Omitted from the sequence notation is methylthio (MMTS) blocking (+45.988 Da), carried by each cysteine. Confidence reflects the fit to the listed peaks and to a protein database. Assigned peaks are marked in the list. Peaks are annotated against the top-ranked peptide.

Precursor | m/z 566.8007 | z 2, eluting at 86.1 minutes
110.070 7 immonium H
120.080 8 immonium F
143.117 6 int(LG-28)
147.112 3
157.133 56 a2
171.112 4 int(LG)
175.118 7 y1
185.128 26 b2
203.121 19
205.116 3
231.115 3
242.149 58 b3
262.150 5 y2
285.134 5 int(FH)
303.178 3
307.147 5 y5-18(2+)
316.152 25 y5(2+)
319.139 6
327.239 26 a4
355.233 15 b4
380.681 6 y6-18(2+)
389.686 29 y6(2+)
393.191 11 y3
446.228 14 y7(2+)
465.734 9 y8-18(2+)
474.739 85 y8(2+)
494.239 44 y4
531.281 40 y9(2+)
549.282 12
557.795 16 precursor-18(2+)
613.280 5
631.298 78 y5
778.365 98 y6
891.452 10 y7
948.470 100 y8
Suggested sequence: ALGLFHTMSR, very strong
Modified residues: none
Elemental formula: C50H81N15O13S
Theoretical neutral mass: 1131.5859 Da
Precursor mass error: +0.8 ppm
Backbone bonds with an ion: 9 of 9
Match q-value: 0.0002
Measured neutral mass: 1131.587 Da
Cleavage: one end was not made by the enzyme
Order not shown by the fragments: none

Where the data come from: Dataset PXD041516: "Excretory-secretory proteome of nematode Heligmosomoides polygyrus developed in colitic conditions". The sample originates from Heligmosomoides polygyrus bakeri. Experimental condition: material: excretory-secretory products; time: L4 stage (6 days post infection). Protein cleavage by trypsin. Analysis was carried out on LTQ Orbitrap Elite.